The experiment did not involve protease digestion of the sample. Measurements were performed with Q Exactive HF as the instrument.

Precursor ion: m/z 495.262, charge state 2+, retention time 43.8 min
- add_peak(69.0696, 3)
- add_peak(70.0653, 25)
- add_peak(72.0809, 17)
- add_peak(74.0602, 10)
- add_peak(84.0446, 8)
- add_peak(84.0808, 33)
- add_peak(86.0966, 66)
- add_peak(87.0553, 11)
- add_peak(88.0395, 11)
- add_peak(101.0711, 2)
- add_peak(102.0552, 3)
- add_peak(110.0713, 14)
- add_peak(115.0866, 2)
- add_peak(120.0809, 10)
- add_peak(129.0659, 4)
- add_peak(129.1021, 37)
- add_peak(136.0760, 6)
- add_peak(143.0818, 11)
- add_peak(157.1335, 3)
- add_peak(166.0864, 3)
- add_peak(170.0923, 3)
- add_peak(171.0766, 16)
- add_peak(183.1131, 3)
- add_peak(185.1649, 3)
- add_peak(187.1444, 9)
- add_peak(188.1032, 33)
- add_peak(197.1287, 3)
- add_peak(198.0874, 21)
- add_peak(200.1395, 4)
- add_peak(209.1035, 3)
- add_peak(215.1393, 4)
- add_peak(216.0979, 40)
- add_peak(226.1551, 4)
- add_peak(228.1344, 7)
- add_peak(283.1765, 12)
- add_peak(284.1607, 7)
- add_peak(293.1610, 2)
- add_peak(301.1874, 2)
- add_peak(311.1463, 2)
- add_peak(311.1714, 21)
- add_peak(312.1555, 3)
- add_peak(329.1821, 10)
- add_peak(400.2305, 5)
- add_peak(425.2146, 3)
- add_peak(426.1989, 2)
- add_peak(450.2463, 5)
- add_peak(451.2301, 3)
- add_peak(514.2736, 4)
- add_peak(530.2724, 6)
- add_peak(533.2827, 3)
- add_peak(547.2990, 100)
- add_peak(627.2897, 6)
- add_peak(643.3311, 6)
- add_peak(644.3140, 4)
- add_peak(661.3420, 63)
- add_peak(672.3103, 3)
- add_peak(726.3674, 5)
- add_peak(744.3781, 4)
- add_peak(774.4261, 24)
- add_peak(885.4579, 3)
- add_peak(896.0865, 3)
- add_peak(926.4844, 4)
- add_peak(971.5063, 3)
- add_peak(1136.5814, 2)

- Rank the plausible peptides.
  1) NTINPGARF: 99%

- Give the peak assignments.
  y1 at 166.0864; y4 at 450.2463; y5 at 547.2990; y6 at 661.3420; y7 at 774.4261; b2 at 216.0979; b3 at 329.1821; y5-NH3 at 530.2724; y6-NH3 at 644.3140; b2-H2O at 198.0874; b3-H2O at 311.1714; b3-NH3 at 312.1555; b4-H2O at 425.2146; b4-NH3 at 426.1989; a1 at 87.0553; a2 at 188.1032; a3 at 301.1874; int GA-CO at 101.0711; int GA at 129.0659; int TI-CO at 187.1444; int TI-H2O at 197.1287; int IN-CO at 200.1395; int TI at 215.1393; int IN at 228.1344; imm(P) at 70.0653; imm(T) at 74.0602; imm(L/I) at 86.0966; imm(F) at 120.0809

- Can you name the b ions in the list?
  b2 and b3.